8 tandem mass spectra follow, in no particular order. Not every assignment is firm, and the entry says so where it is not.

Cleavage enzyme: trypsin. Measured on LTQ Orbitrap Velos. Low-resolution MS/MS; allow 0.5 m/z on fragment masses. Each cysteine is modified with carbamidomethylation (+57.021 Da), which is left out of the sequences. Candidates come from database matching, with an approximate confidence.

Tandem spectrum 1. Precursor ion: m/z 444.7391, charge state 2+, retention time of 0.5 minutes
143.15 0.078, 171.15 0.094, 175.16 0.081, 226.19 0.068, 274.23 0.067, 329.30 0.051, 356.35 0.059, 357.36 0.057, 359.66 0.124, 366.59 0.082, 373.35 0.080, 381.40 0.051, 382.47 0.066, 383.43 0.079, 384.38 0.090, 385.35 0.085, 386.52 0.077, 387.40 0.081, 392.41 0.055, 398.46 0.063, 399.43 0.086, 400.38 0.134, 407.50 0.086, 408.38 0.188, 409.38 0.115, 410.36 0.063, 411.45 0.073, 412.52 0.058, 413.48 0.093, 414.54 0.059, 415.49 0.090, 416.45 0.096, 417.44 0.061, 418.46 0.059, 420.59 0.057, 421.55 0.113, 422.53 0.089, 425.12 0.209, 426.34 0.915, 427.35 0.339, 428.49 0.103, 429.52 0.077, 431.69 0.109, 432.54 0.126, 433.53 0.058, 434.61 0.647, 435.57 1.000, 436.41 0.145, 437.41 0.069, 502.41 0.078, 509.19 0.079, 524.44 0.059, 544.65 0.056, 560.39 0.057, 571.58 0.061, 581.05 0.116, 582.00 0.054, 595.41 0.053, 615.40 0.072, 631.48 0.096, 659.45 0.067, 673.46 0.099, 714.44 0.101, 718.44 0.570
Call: GISEEVVR (confidence 99%)
Modifications: none
Formula: C37H65N11O14
Mass error: -8.5 ppm
Cleavages seen: 7 of 7
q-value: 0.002
Order taken from the database: none
Annotated peaks: 435.57: p-H2O 2+ | 718.44: y6 | 359.66: y6 2+ | 714.44: b7 | 416.45: y7 2+ | 631.48: y5 | 171.15: b2 | 175.16: y1 | 387.40: b4 | 373.35: y3 | 502.41: y4 | 143.15: a2 | 615.40: b6 | 274.23: y2 | 356.35: y3-NH3

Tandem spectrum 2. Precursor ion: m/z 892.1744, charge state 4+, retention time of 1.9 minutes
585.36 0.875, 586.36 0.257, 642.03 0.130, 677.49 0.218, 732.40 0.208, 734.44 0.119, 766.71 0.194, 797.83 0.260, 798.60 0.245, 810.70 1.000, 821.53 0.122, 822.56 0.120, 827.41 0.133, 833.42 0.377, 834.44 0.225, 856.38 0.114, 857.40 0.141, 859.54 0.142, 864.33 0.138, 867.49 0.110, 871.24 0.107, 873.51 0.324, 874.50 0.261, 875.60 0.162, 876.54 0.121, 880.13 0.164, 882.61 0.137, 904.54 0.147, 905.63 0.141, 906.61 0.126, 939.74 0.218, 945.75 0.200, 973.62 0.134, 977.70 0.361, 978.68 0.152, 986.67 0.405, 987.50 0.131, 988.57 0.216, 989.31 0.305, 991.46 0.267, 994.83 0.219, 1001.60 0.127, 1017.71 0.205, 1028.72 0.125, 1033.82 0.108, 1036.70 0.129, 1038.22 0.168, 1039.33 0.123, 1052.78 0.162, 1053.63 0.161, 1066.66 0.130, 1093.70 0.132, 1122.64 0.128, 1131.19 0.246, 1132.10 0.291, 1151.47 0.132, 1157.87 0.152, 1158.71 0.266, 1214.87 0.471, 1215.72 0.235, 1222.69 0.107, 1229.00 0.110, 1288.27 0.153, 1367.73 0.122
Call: M[+15.9949]GFIEDVETIMAQIPEGHQTALFSATM[+15.9949]PEAIR (confidence 60%); or MGFIEDVETIM[+15.9949]AQIPEGHQTALFSATM[+15.9949]PEAIR (confidence 30%)
Annotated peaks (top candidate): 585.36: y5 | 1214.87: b22 2+ | 986.67: y18 2+ | 833.42: y7 | 977.70: y18-H2O 2+ | 873.51: y16 2+ | 991.46: y9 | 586.36: y5 isotope | 834.44: y7 isotope | 939.74: b17 2+ | 732.40: y6 | 1288.27: b23 2+ | 904.54: y8 | 1151.47: b10 | 1122.64: b20 2+

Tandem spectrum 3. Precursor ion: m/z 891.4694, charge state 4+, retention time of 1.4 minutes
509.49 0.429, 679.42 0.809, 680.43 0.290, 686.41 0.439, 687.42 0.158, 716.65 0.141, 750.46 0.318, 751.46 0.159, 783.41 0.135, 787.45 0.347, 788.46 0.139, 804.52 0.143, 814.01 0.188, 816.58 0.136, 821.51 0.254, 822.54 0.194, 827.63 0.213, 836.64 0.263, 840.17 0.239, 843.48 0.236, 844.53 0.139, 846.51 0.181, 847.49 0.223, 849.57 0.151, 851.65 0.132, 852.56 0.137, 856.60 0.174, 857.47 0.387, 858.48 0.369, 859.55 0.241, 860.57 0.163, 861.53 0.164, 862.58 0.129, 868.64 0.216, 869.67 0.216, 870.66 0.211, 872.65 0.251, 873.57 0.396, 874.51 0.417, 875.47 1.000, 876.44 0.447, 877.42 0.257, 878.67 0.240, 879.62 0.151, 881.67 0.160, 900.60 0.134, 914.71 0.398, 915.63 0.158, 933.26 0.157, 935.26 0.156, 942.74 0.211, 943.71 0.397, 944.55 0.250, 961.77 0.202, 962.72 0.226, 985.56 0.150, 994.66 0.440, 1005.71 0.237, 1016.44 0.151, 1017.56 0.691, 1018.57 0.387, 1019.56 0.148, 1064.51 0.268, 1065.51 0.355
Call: TNSSSSVLVGPLFGSSGTGPVTVGNTAAPVAAPAPVAPK (confidence 90%)
Modifications: none
Formula: C157H256N42O52
Mass error: -5.4 ppm
Cleavages seen: 7 of 38
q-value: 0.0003
Order taken from the database: T1-V9, G10-S15, S16-G19, P20-A28, P29-V30, P33-K39
Annotated peaks: 875.47: b9 | 679.42: y7 | 1017.56: y11 | 876.44: b9 isotope | 509.49: y11 2+ | 914.71: y20 2+ | 1018.57: y11 isotope | 1065.51: y24 2+ | 750.46: y8 | 680.43: y7 isotope | 821.51: y9 | 847.49: a9 | 868.64: b19 2+ | 751.46: y8 isotope

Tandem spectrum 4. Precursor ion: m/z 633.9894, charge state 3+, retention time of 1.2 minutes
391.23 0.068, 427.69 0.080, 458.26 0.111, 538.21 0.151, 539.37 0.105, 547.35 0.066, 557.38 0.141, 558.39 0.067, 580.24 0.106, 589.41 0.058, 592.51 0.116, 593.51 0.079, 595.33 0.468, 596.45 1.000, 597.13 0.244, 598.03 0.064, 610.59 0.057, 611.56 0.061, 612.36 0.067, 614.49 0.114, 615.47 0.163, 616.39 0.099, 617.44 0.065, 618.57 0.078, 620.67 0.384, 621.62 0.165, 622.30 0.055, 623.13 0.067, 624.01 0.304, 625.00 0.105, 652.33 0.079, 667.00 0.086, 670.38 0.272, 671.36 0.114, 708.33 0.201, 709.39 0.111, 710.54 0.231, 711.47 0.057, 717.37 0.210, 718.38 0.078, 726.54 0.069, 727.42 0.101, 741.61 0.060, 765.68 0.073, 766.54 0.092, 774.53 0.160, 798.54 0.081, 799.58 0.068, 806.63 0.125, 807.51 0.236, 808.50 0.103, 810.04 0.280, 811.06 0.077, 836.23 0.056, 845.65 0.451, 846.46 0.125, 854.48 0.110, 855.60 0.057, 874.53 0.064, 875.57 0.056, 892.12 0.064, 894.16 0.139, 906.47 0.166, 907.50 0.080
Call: LPAAQSFFALHGLEEGGR (confidence 99%)
Modifications: none
Formula: C86H130N24O25
Mass error: -9.2 ppm
Cleavages seen: 11 of 17
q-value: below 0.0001
Order taken from the database: F7-L10, G16-R18
Annotated peaks: 596.45: y17 3+ | 845.65: y16 2+ | 620.67: b12 2+ | 810.04: y15 2+ | 710.54: y13 2+ | 717.37: y7 | 774.53: y14 2+ | 894.16: y17 2+ | 806.63: b15 2+ | 592.51: b11 2+ | 854.48: y8 | 667.00: y12 2+ | 718.38: y7 isotope | 547.35: y5 | 855.60: y8 isotope

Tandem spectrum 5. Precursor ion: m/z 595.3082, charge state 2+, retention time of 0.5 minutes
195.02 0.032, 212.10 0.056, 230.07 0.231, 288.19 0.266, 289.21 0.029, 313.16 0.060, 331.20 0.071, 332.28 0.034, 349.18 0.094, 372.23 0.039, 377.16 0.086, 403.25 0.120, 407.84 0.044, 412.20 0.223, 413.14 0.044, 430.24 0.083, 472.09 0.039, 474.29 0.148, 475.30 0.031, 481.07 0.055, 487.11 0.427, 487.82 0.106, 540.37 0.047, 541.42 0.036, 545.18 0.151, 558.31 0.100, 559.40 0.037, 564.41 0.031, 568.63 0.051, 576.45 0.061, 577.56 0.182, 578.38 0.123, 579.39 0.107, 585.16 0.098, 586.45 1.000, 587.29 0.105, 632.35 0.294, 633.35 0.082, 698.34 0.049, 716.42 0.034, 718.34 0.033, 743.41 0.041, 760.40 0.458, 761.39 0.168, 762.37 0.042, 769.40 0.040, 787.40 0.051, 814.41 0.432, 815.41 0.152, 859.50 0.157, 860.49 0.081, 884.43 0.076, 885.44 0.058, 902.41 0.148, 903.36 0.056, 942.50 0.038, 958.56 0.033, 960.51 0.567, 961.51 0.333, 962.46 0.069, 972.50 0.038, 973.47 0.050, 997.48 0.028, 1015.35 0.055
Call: TQTVQSAADIR (confidence 99%)
Modifications: none
Formula: C48H84N16O19
Mass error: -6.7 ppm
Cleavages seen: 7 of 10
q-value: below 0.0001
Order taken from the database: T1-Q2, S6-A7, I10-R11
Annotated peaks: 586.45: p-H2O 2+ | 960.51: y9 | 760.40: y7 | 961.51: y9 isotope | 632.35: y6 | 288.19: y2 | 230.07: b2 | 412.20: b4-H2O | 761.39: y7 isotope | 859.50: y8 | 545.18: y5 or y10 2+ | 902.41: b9 | 474.29: y4 | 403.25: y3 | 558.31: b5 | 430.24: b4 | 633.35: y6 isotope | 860.49: y8 isotope | 884.43: b9-H2O | 331.20: b3 | 313.16: b3-H2O | 903.36: b9 isotope | 212.10: b2-H2O | 787.40: b8 | 698.34: b7-H2O | 540.37: b5-H2O | 743.41: y7-NH3 | 769.40: b8-H2O | 942.50: y9-H2O | 559.40: b5 isotope | 716.42: b7 | 475.30: y4 isotope | 997.48: b10-H2O

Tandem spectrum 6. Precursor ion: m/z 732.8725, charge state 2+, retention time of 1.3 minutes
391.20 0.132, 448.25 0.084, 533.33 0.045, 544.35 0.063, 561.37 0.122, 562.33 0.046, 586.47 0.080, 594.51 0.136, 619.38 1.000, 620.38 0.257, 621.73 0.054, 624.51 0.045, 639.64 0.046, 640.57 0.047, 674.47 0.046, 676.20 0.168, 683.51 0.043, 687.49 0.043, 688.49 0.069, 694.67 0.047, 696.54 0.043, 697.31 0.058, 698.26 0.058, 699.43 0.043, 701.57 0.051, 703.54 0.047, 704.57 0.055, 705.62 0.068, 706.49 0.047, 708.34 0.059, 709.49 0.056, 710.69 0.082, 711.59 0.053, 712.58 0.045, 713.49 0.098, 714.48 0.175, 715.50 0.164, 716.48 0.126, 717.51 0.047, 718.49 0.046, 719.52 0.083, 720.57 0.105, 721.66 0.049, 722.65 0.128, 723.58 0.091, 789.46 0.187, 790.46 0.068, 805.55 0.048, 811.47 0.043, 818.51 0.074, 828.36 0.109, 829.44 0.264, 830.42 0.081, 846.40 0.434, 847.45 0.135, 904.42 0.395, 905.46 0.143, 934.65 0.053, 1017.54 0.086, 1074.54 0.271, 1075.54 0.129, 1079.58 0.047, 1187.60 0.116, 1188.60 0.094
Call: NYLGIDGIPEFAR (confidence 99%)
Modifications: none
Formula: C67H101N17O20
Mass error: -7.1 ppm
Cleavages seen: 6 of 12
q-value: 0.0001
Order taken from the database: N1-Y2, G7-I8, P9-R13
Annotated peaks: 619.38: y5 | 846.40: b8 | 904.42: y8 | 1074.54: y10 | 829.44: b8-NH3 | 620.38: y5 isotope | 789.46: y7 | 714.48: y6-H2O | 676.20: b6 or y12 2+ | 905.46: y8 isotope | 594.51: y11 2+ | 847.45: b8 isotope | 391.20: b3 | 1075.54: y10 isotope | 561.37: b5 | 1187.60: y11 | 828.36: b8-H2O | 1188.60: y11 isotope | 1017.54: y9 | 448.25: b4 | 830.42: b8-NH3 isotope | 790.46: y7 isotope | 544.35: b5-NH3 | 562.33: b5 isotope | 533.33: a5

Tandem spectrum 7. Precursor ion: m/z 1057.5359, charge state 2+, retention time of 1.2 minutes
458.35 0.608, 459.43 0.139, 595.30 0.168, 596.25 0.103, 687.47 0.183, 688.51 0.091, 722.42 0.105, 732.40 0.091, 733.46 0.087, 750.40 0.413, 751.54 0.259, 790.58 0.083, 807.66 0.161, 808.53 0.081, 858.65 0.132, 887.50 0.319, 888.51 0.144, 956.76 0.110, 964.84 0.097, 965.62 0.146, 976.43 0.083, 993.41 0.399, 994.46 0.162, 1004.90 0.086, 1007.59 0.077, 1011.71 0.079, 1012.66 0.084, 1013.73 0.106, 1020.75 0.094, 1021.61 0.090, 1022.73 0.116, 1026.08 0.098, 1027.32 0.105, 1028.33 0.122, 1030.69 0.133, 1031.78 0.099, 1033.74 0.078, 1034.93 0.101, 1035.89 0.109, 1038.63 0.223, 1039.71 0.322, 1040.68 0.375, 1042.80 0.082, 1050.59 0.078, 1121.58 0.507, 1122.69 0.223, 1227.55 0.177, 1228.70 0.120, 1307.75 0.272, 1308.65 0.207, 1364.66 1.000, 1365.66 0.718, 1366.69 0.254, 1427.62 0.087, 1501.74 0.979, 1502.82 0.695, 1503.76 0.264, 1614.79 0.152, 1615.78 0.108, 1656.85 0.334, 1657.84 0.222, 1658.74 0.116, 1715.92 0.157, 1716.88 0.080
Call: GQNVTIHGWAYSINDGLLR (confidence 99%)
Modifications: none
Formula: C94H144N28O28
Mass error: -6.3 ppm
Cleavages seen: 10 of 18
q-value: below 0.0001
Order taken from the database: G1-V4, S12-I13, N14-D15, G16-R19
Annotated peaks: 1364.66: y12 | 1501.74: y13 | 1365.66: y12 isotope | 1502.82: y13 isotope | 458.35: y4 | 1121.58: y10 | 750.40: b7 | 993.41: b9 | 1656.85: b15 | 887.50: y8 | 1307.75: y11 | 1122.69: y10 isotope | 1657.84: b15 isotope | 1308.65: y11 isotope | 687.47: y6 | 1227.55: b11 | 595.30: b6-H2O | 994.46: b9 isotope | 1715.92: y15 | 1614.79: y14 | 888.51: y8 isotope | 459.43: y4 isotope | 858.65: y15 2+ | 1228.70: b11 isotope | 1615.78: y14 isotope | 722.42: a7 | 732.40: b7-H2O | 688.51: y6 isotope | 1427.62: b13 | 976.43: b9-NH3 | 1716.88: y15 isotope | 1033.74: y9-NH3 | 1050.59: y9

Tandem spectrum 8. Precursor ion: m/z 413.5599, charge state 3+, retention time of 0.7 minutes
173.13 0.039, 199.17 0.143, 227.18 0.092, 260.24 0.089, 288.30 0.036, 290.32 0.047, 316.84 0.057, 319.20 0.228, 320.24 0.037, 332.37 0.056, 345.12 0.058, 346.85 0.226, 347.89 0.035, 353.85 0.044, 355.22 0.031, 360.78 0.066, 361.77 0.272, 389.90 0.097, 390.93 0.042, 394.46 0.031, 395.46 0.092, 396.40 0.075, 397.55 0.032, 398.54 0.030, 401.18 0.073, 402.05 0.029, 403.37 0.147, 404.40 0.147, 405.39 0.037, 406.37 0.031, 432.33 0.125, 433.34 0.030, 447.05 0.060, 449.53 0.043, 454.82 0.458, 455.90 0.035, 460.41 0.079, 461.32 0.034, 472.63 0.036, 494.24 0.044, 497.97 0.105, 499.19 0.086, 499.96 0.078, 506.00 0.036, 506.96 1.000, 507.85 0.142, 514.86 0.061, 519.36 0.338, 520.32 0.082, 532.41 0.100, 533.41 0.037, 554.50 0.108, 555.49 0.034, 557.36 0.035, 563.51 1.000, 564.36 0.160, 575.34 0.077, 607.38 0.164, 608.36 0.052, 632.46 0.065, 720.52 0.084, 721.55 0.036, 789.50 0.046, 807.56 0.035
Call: ILDHGAISLGDK (confidence 99%)
Modifications: none
Formula: C54H91N15O18
Mass error: -7.1 ppm
Cleavages seen: 6 of 11
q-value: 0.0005
Order taken from the database: D3-A6, G10-K12
Annotated peaks: 563.51: y11 2+ | 506.96: y10 2+ | 519.36: y5 | 319.20: y3 | 607.38: b6 | 404.40: b8 2+ | 199.17: a2 | 432.33: y4 | 554.50: y11-H2O 2+ | 497.97: y10-H2O 2+ | 395.46: b8-H2O 2+ | 227.18: b2 | 260.24: y5 2+ | 720.52: b7 | 520.32: y5 isotope | 360.78: b7 2+ | 632.46: y6 | 316.84: y6 2+ | 608.36: b6 isotope | 789.50: b8-H2O | 721.55: b7 isotope | 807.56: b8 | 433.34: y4 isotope